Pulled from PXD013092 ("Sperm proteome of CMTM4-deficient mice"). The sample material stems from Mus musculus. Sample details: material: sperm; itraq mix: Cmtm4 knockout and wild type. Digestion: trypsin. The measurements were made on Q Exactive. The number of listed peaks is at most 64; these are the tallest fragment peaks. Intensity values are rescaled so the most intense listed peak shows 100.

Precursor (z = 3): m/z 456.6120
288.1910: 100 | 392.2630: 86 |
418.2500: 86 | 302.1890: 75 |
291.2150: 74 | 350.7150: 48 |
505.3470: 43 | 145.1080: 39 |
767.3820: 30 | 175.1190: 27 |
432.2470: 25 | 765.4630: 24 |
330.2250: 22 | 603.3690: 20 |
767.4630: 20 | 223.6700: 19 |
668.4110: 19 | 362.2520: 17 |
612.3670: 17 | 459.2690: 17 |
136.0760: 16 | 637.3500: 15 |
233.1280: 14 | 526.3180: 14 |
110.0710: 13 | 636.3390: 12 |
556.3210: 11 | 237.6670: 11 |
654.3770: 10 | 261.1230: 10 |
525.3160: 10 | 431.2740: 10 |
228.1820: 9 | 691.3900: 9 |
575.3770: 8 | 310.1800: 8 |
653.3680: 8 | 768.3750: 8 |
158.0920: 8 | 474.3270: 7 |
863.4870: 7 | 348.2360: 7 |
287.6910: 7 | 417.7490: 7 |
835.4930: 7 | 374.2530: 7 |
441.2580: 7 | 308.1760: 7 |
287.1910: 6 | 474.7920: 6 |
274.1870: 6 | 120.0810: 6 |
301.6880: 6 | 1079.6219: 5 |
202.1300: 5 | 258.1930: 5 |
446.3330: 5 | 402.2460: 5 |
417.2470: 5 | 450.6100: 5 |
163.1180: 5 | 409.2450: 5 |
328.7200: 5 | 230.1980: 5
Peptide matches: {"[+144.1021]-GK[+144.1021]EPYLTK[+144.1021]": "secure, 99%"}
PTMs: an iTRAQ 4-plex tag on the N-terminus, an iTRAQ 4-plex tag on K2 and an iTRAQ 4-plex tag on K8; Chemical formula: C55[13C]9H106N13[15N]3O16; Calculated monoisotopic mass: 1366.8186 Da; Bonds covered: 7 of 7; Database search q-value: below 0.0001; From protein: Izumo sperm-egg fusion protein 1 (Izumo1, Q9D9J7); Protein positions: 213-220; Organism: Mus musculus; Measured neutral mass: 1366.814 Da; Order not fixed by the main ion series: none
Assignments: 392.2630 [y2]; 302.1890 [b3++]; 291.2150 [y1]; 350.7150 [b4++]; 505.3470 [y3]; 145.1080 [intact tag]; 432.2470 [b5++]; 765.4630 [y5]; 603.3690 [b3]; 668.4110 [y4]; 136.0760 [Imm-Y]; 233.1280 [int. PY-CO]; 237.6670 [b2++]; 261.1230 [int. PY]; 575.3770 [a3]; 474.3270 [b2]; 863.4870 [b5]; 835.4930 [a5]; 374.2530 [y2-H2O]; 274.1870 [y1-NH3]; 202.1300 [b1]; 446.3330 [a2]; 402.2460 [int. K[+144.1021]E]; 450.6100 [precursor-H2O+++]